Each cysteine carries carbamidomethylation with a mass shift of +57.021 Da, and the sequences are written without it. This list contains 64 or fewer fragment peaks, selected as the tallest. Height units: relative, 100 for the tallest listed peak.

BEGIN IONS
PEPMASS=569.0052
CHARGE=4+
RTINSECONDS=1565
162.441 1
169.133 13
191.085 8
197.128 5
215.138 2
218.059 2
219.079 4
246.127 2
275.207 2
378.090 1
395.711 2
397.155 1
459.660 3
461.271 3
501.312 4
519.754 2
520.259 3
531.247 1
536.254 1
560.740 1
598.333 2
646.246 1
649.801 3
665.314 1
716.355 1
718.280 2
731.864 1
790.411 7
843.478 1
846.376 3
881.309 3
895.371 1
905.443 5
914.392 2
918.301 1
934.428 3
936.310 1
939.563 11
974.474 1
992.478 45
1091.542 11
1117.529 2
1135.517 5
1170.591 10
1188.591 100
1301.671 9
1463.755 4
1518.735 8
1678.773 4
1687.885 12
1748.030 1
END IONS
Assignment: SMSTTSCGCLPVSGSYHGEKK, 0.99
Mods: only the fixed ones; Molecular formula: C92H149N27O34S3; Theoretical neutral mass: 2271.9922 Da; Precursor mass error: -0.2 ppm; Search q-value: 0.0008; Measured neutral mass: 2271.992 Da; Order not shown by the fragments: S1-M2, S3-S6, G8-C9, G14-Y16, G18-E19
Peaks accounted for:
ion	m/z
int(PV-CO)	169.133
a(2)	191.085
int(PV)	197.128
int(CG)	218.059
b(2)	219.079
y(2)	275.207
int(CGC)	378.090
y(4)	461.271
y(5)	598.333
y(8)	905.443
y(9)-H2O	974.474
y(9)	992.478
y(10)	1091.542
y(11)-H2O	1170.591
y(11)	1188.591
y(12)	1301.671
y(14)	1518.735
y(15)	1678.773

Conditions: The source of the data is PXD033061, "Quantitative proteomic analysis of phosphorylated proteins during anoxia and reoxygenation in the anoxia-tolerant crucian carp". Source species: Carassius carassius. Sample details: material: brain; extract: phosphopeptides (TiO2 enrichment). Cleavage enzyme: trypsin. For these measurements the instrument was Q Exactive.